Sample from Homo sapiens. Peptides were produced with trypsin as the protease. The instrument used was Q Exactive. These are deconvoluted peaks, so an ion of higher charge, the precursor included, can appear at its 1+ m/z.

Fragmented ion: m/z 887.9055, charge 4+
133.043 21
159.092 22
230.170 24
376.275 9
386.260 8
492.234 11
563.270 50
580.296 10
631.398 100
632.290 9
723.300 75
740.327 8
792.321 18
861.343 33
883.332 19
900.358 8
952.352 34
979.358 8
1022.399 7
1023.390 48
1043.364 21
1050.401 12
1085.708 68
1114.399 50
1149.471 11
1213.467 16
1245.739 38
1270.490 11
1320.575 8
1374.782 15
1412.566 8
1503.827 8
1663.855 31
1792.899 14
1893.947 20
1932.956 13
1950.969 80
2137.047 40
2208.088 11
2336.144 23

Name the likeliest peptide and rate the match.
[TMT6plex]-M[Oxidation]DAC[Carbamidomethyl]C[Carbamidomethyl]C[Carbamidomethyl]AVGAAWGTEC[Carbamidomethyl]EEC[Carbamidomethyl]PK[TMT6plex]PGTK[TMT6plex]
Assignment confidence: 99%
Next best: none

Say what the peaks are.
376.275 = y1 | 631.398 = y4 | 1085.708 = y6 | 1245.739 = y7 | 1374.782 = y8 | 1503.827 = y9 | 1663.855 = y10 | 1792.899 = y11 | 1893.947 = y12 | 1950.969 = y13 | 2137.047 = y14 | 2208.088 = y15 | 2336.144 = y17 | 492.234 = b2 | 563.270 = b3 | 723.300 = b4 | 883.332 = b5 | 1043.364 = b6 | 1114.399 = b7 | 1213.467 = b8 | 1270.490 = b9 | 1412.566 = b11 | 1932.956 = y13-H2O | 979.358 = b6-CH4SO | 1050.401 = b7-CH4SO | 1149.471 = b8-CH4SO | 133.043 = Imm-C(cam) | 159.092 = Imm-W | 230.170 = intact tag

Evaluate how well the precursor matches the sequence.
Theoretical m/z 887.9058; mass error -0.3 ppm.

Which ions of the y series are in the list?
y1, y4, y6, y7, y8, y9, y10, y11, y12, y13, y14, y15 and y17.

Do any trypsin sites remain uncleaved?
Missed cleavages: none.

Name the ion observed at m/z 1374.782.
You are looking at y8 at m/z 1374.782, which corresponds to the last 8 residues (ECPKPGTK), charge 1+.